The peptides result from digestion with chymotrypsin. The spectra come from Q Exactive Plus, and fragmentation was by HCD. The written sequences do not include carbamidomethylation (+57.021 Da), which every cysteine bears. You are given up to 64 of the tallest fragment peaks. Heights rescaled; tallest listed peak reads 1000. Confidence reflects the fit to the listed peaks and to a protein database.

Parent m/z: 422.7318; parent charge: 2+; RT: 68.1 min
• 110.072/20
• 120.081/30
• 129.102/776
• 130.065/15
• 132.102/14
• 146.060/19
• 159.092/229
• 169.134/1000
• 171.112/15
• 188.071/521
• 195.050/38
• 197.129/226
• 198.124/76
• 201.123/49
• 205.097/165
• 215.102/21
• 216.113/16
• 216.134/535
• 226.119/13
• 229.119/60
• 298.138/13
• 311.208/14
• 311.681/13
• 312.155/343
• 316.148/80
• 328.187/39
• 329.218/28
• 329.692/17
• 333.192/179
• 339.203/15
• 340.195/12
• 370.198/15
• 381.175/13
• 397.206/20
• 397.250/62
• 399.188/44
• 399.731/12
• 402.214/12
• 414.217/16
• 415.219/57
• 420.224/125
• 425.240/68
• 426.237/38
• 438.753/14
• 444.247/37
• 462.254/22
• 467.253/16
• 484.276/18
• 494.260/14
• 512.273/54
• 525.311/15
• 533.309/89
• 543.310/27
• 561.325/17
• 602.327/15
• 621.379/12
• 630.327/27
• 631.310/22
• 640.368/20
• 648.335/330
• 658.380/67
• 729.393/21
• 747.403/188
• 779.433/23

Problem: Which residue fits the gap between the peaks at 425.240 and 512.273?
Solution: Taking the difference yields 87.033, in agreement with serine (S), residue mass 87.032.

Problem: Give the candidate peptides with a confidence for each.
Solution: PVDLSKW (99%)

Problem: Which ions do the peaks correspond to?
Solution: y(1) = 205.10, y(2) = 333.19, y(3) = 420.22, y(4) = 533.31, y(5) = 648.34, y(6) = 747.40, b(2) = 197.13, b(3) = 312.16, b(4) = 425.24, b(5) = 512.27, b(6) = 640.37, y(3)-H2O = 402.21, y(5)-H2O = 630.33, y(5)-NH3 = 631.31, y(6)-H2O = 729.39, b(5)-H2O = 494.26, b(6)-H2O++ = 311.68, a(2) = 169.13, a(5) = 484.28, parent-NH3++ = 414.22, internal-SK-H2O = 198.12, internal-LS = 201.12, internal-VD = 215.10, internal-SK = 216.13, internal-DL = 229.12, internal-DLS-H2O = 298.14, internal-LSK-H2O = 311.21, internal-DLS = 316.15, internal-VDL = 328.19, internal-LSK = 329.22, internal-VDLS = 415.22, internal-DLSK = 444.25, immonium W = 159.09